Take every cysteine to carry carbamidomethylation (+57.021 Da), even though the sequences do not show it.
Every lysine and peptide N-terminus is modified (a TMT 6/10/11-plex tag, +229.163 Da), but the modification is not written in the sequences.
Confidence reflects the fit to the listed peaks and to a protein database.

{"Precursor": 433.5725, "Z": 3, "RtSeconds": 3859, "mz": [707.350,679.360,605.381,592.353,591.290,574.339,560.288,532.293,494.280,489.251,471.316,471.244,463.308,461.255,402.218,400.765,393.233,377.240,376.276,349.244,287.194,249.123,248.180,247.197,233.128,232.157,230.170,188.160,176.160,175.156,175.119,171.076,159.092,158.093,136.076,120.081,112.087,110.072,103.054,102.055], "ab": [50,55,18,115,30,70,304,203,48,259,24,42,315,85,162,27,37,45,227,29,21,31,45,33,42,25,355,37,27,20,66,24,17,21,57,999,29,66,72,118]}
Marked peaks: 102.055 -> immonium E, 120.081 -> immonium F, 230.170 -> cleaved tag, 232.157 -> y2++, 287.194 -> b1, 376.276 -> y1, 402.218 -> b2, 461.255 -> a3, 463.308 -> y2, 471.244 -> b3-H2O, 489.251 -> b3, 532.293 -> a4, 560.288 -> b4, 574.339 -> y3-H2O, 592.353 -> y3, 679.360 -> a5, 707.350 -> b5
Top hit: GDSAFESK
Conf.: 99%
Modifications: only the fixed ones; Molecular formula: C51[13C]8H93N11[15N]2O19; Bond coverage: 7 of 7; Protein match: Fibrinogen alpha chain (FGA, A0A8I3NBI4); Organism: Canis lupus

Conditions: Origin (species): Canis lupus familiaris. Sample details: material: blood plasma. The protease here was trypsin. The measurements were made on Q Exactive Plus.